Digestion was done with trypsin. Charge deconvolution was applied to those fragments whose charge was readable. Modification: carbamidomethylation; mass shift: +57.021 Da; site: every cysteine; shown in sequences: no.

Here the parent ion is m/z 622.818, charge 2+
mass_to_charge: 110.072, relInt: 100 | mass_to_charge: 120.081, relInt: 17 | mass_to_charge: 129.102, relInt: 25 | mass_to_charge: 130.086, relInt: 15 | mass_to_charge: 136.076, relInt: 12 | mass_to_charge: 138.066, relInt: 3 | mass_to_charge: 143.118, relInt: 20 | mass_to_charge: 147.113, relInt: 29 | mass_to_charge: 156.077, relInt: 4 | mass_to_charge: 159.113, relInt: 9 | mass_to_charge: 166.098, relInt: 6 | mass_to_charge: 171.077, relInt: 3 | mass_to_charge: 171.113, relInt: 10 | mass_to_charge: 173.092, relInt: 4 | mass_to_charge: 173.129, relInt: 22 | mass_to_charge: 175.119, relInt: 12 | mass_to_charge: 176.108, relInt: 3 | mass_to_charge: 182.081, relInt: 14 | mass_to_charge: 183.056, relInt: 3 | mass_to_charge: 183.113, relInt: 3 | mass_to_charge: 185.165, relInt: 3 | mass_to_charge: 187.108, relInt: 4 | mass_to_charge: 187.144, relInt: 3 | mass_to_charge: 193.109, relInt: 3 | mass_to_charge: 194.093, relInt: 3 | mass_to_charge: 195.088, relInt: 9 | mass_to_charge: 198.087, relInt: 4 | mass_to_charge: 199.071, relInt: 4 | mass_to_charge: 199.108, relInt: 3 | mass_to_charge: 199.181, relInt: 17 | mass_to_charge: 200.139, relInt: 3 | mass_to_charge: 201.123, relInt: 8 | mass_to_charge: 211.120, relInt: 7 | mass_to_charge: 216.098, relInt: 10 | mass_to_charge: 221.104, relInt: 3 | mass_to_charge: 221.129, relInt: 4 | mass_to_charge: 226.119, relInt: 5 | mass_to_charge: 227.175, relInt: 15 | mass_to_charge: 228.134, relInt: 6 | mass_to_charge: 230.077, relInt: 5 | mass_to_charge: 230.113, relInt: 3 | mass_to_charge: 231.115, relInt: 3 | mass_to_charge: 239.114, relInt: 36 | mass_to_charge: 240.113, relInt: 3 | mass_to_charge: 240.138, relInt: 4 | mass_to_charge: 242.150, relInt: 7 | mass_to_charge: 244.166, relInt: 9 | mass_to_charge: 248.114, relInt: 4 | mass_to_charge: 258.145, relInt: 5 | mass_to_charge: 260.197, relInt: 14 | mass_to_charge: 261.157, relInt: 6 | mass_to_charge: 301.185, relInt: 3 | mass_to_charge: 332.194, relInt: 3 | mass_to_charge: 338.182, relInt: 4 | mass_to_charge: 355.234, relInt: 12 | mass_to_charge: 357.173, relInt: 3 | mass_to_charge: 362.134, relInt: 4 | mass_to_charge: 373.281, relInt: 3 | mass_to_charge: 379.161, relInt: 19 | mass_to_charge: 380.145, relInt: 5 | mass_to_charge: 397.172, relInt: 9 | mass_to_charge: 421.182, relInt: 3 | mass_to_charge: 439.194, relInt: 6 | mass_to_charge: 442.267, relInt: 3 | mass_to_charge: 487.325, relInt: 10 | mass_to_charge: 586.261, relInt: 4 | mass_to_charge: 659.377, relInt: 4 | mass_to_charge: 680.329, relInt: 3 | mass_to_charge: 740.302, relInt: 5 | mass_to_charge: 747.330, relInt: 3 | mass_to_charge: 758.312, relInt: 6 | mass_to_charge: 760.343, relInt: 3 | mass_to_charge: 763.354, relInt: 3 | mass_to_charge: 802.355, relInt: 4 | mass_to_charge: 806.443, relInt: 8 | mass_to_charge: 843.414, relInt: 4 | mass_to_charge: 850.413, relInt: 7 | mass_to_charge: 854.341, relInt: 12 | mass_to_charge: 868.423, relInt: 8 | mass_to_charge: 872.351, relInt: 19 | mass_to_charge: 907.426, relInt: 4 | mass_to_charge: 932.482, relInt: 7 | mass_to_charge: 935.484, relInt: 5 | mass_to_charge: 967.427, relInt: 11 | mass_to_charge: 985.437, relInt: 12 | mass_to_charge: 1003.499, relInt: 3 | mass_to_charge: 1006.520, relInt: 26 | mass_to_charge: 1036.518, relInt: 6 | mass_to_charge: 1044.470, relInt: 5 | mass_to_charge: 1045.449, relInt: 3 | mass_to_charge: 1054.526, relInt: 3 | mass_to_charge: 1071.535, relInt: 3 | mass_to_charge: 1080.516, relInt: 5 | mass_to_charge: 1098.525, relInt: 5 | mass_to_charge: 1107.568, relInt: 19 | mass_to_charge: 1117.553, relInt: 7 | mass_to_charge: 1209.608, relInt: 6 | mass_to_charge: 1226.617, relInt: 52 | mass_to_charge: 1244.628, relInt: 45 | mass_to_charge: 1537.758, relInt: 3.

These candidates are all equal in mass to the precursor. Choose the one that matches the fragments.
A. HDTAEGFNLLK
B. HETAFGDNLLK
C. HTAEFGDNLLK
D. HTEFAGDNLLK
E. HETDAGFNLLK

Option C. Count of matched b and y ions: 9 for A, 13 for B, 16 for C, 13 for D and 9 for E.

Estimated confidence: 99%
Peak labels: 110.072 imm. H, 120.081 imm. F, 129.102 y1-H2O, 130.086 y1-NH3, 147.113 y1, 173.092 internal TA, 199.181 internal LL-CO, 200.139 internal NL-CO, 211.120 a2, 221.104 b2-H2O, 227.175 internal LL, 228.134 internal NL, 230.077 internal DN, 239.114 b2, 260.197 y2, 373.281 y3, 421.182 b4-H2O, 439.194 b4, 487.325 y4, 586.261 b5, 659.377 y6, 740.302 b7-H2O, 758.312 b7, 806.443 y7, 854.341 b8-H2O, 872.351 b8, 935.484 y8, 967.427 b9-H2O, 985.437 b9, 1006.520 y9, 1080.516 b10-H2O, 1098.525 b10, 1107.568 y10, 1244.628 prec